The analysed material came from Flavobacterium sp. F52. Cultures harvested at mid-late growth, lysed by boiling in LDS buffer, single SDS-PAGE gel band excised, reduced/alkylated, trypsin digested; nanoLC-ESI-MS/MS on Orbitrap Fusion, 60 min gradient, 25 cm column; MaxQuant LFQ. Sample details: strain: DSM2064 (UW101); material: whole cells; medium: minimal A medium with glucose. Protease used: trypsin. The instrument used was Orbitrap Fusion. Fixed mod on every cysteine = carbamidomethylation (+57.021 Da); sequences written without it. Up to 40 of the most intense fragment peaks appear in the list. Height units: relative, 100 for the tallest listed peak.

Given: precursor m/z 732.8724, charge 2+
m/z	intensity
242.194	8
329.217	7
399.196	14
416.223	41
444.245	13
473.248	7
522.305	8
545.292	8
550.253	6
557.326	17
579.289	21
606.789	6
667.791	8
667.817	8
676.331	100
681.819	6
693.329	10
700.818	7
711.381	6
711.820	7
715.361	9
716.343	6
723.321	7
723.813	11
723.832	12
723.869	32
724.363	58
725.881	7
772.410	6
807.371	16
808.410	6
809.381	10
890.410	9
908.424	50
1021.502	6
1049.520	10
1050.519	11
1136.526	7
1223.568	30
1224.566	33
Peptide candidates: {"IKSDITNNYPGSR": "very strong"}
Calculated mass: 1463.7369 Da
Error: -4.5 ppm
Share of listed intensity explained: 78%
Bond coverage: 9 of 12
Neutral mass: 1463.730 Da
Annotated peaks: y4 (416.223); y5 (579.289); y6 (693.329); y7 (807.371); y8 (908.424); y9 (1021.502); y10 (1136.526); y11 (1223.568); y12++ (676.331); b3 (329.217); b4 (444.245); b5 (557.326); b7 (772.410); b9 (1049.520); y4-NH3 (399.196); y8-H2O (890.410); y12-NH3++ (667.817); precursor-H2O++ (723.869); precursor-NH3++ (724.363); b9 isotope (1050.519); y11 isotope (1224.566)